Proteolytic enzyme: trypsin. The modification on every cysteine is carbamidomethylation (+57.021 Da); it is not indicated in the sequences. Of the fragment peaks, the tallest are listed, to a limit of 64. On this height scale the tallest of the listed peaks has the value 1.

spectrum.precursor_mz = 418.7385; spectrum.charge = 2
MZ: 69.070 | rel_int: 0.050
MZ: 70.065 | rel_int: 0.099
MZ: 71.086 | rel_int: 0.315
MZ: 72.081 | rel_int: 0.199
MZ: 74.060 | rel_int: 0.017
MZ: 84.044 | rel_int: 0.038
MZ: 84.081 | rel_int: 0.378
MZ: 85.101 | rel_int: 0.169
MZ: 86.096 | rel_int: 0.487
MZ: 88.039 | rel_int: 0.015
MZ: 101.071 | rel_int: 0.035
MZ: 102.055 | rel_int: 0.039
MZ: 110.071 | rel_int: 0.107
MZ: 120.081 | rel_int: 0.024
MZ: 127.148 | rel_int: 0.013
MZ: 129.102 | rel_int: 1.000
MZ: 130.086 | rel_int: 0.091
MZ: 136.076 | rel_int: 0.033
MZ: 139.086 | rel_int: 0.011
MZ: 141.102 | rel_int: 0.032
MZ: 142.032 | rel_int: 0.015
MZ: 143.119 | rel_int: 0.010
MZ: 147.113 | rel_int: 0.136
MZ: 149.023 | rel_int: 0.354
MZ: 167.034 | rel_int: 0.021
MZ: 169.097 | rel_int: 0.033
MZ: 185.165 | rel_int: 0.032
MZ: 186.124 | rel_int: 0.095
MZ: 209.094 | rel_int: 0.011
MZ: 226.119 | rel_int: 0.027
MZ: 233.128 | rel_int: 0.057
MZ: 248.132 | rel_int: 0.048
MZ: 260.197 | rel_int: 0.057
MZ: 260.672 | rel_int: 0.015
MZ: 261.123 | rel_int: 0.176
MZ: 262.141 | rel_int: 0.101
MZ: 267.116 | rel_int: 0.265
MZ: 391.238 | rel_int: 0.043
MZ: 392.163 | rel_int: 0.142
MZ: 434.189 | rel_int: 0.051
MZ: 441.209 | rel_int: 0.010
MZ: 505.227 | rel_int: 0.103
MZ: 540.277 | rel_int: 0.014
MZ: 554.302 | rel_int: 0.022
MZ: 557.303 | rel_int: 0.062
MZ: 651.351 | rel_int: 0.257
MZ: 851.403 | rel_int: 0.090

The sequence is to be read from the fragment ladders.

Precursor record: m/z 418.7385 | charge 2+ | neutral mass 835.462 Da.

The y series is read from the C-terminus and starts from water plus a proton (19.018):
y1 147.113: +128.095 = K
y2 260.197: +113.084 = L/I
y3 391.238: +131.041 = M
y4 554.302: +163.064 = Y
y5 651.351: +97.049 = P
Mass difference, last y ion to MH+: 185.12 = a gap, perhaps G + K

These steps get as far as [185.12]PYMLK, leaving the gaps open. L stands for leucine or isoleucine, which have the same mass.

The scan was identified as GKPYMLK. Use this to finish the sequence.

The gap of 185.12 is GK, calculated 185.116.
The whole peptide comes to 835.463 Da, against 835.462 measured.

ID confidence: 99%
Explained peaks:
147.113 → y1
260.197 → y2
391.238 → y3
554.302 → y4
651.351 → y5
186.124 → b2
129.102 → y1-H2O
130.086 → y1-NH3
169.097 → b2-NH3
392.163 → internal-PYM
70.065 → imm. P
84.081 → imm. K-NH3
86.096 → imm. L/I
136.076 → imm. Y